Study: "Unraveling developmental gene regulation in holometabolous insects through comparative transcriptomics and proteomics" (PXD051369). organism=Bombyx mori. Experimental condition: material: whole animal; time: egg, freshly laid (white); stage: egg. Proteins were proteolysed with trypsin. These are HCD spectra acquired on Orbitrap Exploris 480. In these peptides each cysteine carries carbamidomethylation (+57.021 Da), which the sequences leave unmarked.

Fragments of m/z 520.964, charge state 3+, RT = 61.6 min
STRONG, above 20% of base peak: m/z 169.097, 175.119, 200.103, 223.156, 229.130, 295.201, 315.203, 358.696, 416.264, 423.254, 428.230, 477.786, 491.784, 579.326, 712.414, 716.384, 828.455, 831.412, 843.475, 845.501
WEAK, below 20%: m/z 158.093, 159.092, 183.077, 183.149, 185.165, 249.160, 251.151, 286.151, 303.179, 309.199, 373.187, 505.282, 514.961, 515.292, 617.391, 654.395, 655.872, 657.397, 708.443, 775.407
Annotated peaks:
- y1-NH3, 158.093
- y1, 175.119
- a2, 223.156
- b2, 251.151
- y2-NH3, 286.151
- y2, 303.179
- b5^2, 309.199
- y5^2, 358.696
- y3, 416.264
- b7^2, 423.254
- b8^2, 491.784
- prec-H2O^3, 514.961
- prec-NH3^3, 515.292
- y4, 579.326
- b5, 617.391
- y10^2, 655.872
- y11^2, 712.414
- y5, 716.384
- y6, 831.412
- b7, 845.501
Call: HLRPLLDHYLQR
How sure: 99%
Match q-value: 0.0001
Neutral mass: 1559.870 Da
Residues the ladder does not order: R3-L5